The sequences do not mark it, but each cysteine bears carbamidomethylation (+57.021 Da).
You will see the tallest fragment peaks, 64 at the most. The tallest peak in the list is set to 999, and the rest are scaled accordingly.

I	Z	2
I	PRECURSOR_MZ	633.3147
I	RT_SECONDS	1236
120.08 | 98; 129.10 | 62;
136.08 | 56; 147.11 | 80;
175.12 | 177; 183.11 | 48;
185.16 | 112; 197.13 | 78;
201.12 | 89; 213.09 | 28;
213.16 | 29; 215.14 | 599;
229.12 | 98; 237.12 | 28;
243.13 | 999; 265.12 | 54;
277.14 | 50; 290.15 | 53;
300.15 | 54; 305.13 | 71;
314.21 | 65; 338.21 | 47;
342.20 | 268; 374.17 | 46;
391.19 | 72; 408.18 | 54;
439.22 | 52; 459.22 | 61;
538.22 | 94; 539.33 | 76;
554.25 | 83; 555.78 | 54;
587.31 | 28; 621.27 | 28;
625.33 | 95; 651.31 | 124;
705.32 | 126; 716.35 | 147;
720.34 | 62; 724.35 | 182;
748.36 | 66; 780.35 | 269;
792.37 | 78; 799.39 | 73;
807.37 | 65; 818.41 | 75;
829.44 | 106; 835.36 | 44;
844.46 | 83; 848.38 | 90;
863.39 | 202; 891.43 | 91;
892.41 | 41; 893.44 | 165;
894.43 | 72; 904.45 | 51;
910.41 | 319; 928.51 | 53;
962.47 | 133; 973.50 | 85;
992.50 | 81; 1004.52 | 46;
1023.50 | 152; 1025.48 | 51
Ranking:
  ELLGQ[Deamidated]GIDYEK | high, 99%
Elemental formula: C56H88N12O21
Error: -3.0 ppm
Intensity explained: 38%
Bond coverage: 6 of 10
Taxon: Homo sapiens
Observed mass: 1264.615 Da
Annotated peaks:
m/z 147.11: y1
m/z 439.22: y3
m/z 554.25: y4
m/z 724.35: y6
m/z 910.41: y8
m/z 1023.50: y9
m/z 243.13: b2
m/z 129.10: y1-H2O
m/z 338.21: b3-H2O
m/z 215.14: a2
m/z 300.15: int(LGQ[Deamidated])
m/z 136.08: immonium Y

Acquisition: Organism: Homo sapiens. Recorded for this sample: run type: fraction series; strain: HEK293; material: cells; fraction: 05. For digestion, trypsin was used. Fragmented using HCD.